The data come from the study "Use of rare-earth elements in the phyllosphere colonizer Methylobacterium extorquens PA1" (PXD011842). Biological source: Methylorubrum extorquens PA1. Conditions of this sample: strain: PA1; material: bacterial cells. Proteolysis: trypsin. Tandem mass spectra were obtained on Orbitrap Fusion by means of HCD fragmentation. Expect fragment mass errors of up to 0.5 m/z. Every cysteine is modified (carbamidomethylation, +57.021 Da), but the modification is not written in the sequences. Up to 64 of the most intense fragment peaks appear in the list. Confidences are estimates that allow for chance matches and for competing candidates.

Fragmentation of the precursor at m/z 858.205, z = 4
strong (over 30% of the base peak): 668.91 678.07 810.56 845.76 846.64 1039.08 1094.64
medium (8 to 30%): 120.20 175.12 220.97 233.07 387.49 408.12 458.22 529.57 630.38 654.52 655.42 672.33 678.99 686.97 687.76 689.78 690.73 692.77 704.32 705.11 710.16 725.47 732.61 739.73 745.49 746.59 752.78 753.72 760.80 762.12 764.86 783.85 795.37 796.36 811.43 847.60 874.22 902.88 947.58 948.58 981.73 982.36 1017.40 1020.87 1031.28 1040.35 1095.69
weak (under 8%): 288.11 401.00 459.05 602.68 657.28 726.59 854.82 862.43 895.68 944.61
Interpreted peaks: 175.12 y1 | 288.11 y2 | 458.22 y4 | 630.38 y6 | 745.49 y7 | 947.58 y9 | 1094.64 y10 | 678.07 y12^2+ | 895.68 b8 | 654.52 b12^2+ | 753.72 b14^2+ | 845.76 b16^2+ | 874.22 b17^2+ | 902.88 b18^2+ | 981.73 b20^2+ | 120.20 immonium F | 459.05 y4 M+1 | 1095.69 y10 M+1
Leading candidate: [Gln->pyro-Glu]-QPALHHLDKGQVVVLAGGTGNPYFTTDTAAVLR 0.99
Modified residues: cyclisation to pyroglutamate on the N-terminus
Calculated mass: 3428.7841 Da
Matched intensity: 33%
Cleavages seen: 15 of 32
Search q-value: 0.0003
Source protein: Uridylate kinase (pyrH, A0A2N9AT17)
Location: 119-151
Order not shown by the fragments: Q1-D8, K9-V12, L15-A16, T19-G20, P22-Y23, T28-A29, A30-V31